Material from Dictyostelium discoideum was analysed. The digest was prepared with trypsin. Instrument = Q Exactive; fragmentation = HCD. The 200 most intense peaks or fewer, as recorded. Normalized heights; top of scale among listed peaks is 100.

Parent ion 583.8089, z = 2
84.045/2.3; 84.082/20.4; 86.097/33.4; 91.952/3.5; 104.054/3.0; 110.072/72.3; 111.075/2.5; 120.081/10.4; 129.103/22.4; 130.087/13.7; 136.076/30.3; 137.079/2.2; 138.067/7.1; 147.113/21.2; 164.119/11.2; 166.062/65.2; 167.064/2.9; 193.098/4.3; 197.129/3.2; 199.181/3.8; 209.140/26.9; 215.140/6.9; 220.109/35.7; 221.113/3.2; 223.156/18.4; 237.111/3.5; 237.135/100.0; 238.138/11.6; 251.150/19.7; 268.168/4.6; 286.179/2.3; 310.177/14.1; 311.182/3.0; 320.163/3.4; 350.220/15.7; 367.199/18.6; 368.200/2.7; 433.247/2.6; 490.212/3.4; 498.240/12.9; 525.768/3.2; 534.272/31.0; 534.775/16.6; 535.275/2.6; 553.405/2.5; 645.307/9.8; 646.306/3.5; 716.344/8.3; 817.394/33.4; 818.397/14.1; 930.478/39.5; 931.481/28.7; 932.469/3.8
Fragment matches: y1 +K (147.113), y2 +Y (310.177), y3 +G (367.199), y4 +M (498.240), y5 +F (645.307), y6 +A (716.344), y7 +T (817.394), y8 +L (930.478), y9(2+) +H (534.272), b2 +VH (237.135), b3 +L (350.220), y1-H2O (129.103), y1-NH3 (130.087), a2 (209.140), int(LT-H2O) (197.129), int(LT) (215.140), int(HL-CO) (223.156), int(HL) (251.150), int(LTA-H2O) (268.168), int(LTA) (286.179), int(TAF) (320.163), int(LTAF) (433.247), K-NH3 immonium (84.082), L/I immonium (86.097), M immonium (104.054), H immonium (110.072), F immonium (120.081), Y immonium (136.076), H immonium isotope (111.075), Y immonium isotope (137.079), b2 isotope (238.138), y2 isotope (311.182), y3 isotope (368.200), y9(2+) isotope (534.775), y9(2+) 2nd isotope (535.275), y5 isotope (646.306), y7 isotope (818.397), y8 isotope (931.481)
Top candidate: VHLTAFMGYK, 99%
Mods: none | Calculated mass: 1165.5954 Da | Intensity explained: 82% | Bonds covered: 9 of 9 | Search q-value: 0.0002 | Protein's organism: Dictyostelium discoideum | Precursor neutral mass: 1165.603 Da